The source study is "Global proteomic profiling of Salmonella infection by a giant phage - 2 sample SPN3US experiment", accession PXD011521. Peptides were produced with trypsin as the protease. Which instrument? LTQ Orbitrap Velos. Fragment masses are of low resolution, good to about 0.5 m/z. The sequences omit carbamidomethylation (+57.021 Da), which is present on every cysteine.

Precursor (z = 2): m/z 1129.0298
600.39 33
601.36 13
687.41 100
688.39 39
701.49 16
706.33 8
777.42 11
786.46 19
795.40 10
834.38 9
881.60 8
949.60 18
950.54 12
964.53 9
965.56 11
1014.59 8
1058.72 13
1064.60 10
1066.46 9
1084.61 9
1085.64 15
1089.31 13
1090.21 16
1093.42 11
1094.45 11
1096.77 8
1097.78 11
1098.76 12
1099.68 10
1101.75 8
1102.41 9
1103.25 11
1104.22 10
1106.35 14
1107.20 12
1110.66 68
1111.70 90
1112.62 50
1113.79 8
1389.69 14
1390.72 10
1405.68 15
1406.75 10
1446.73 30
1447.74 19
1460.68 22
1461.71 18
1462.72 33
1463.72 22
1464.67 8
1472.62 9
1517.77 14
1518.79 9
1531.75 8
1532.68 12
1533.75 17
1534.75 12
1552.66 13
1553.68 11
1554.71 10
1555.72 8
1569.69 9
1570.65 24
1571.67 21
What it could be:
1. SADSSYLAGP(ox)DDIYVSPSQIR (0.35)
Precursor neutral mass: 2256.045 Da
Peak assignments:
600.39 33 y(5)
601.36 13 y(5) iso1
687.41 100 y(6)
688.39 39 y(6) iso1
701.49 16 ?
706.33 8 b(7)-H2O
777.42 11 b(8)-H2O
786.46 19 y(7)
795.40 10 b(8)
834.38 9 b(9)-H2O
881.60 8 ?
949.60 18 y(8)
950.54 12 y(8) iso1
964.53 9 ?
965.56 11 b(10)
1014.59 8 ?
1058.72 13 ?
1064.60 10 ?
1066.46 9 ?
1084.61 9 ?
1085.64 15 y(20)(2+)
1089.31 13 ?
1090.21 16 ?
1093.42 11 ?
1094.45 11 ?
1096.77 8 ?
1097.78 11 ?
1098.76 12 ?
1099.68 10 ?
1101.75 8 ?
1102.41 9 ?
1103.25 11 ?
1104.22 10 ?
1106.35 14 ?
1107.20 12 ?
1110.66 68 ?
1111.70 90 ?
1112.62 50 ?
1113.79 8 ?
1389.69 14 ?
1390.72 10 ?
1405.68 15 y(12)
1406.75 10 y(12) iso1
1446.73 30 ?
1447.74 19 ?
1460.68 22 ?
1461.71 18 ?
1462.72 33 y(13)
1463.72 22 y(13) iso1
1464.67 8 ?
1472.62 9 ?
1517.77 14 ?
1518.79 9 ?
1531.75 8 ?
1532.68 12 ?
1533.75 17 y(14)
1534.75 12 y(14) iso1
1552.66 13 b(15)-H2O
1553.68 11 b(15)-H2O iso1
1554.71 10 ?
1555.72 8 ?
1569.69 9 ?
1570.65 24 b(15)
1571.67 21 b(15) iso1